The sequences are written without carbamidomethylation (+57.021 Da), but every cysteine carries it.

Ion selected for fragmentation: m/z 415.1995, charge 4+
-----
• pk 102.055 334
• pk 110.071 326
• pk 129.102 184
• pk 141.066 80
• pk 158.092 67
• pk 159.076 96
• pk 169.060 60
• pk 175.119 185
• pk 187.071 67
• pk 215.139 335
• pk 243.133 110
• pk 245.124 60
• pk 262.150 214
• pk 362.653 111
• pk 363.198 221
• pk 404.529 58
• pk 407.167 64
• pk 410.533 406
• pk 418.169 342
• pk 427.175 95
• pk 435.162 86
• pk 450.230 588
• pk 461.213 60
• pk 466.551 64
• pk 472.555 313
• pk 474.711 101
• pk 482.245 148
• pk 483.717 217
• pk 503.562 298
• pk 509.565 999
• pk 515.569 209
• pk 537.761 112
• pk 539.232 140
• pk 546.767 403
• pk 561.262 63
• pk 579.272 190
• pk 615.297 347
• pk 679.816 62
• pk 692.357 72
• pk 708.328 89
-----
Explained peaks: 102.055 imm E, 110.071 imm H, 158.092 y1-NH3, 159.076 int(EG-CO), 169.060 int(EG-H2O), 175.119 y1, 187.071 int(EG), 215.139 a2, 243.133 b2, 245.124 y2-NH3, 262.150 y2, 363.198 y3, 410.533 y10+++, 450.230 y4, 472.555 y12+++, 474.711 b8-H2O++, 482.245 y8++, 483.717 b8++, 515.569 y13+++, 537.761 y9-H2O++, 546.767 y9++, 561.262 y5-H2O, 579.272 y5, 615.297 y10++, 679.816 y11++, 692.357 y6, 708.328 y12++
Assignment: LEGEHERDLESTSR
Estimated probability: 99%
Alternatives: none close
Chemical formula: C66H108N22O28 | Theoretical neutral mass: 1656.7703 Da | Precursor mass error: -0.9 ppm | Share of listed intensity explained: 68% | Protein match: Zinc finger CCCH domain-containing protein 13 (ZC3H13, Q5T200) | Protein positions: 1394-1407 | Precursor neutral mass: 1656.769 Da

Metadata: The sample material stems from Homo sapiens. The sample: method: strong cation exchange fractionation; extract: strong cation exchange peptide fraction; fraction: SCX fraction 5. The sample was digested using trypsin. The technique used to fragment the peptides was HCD.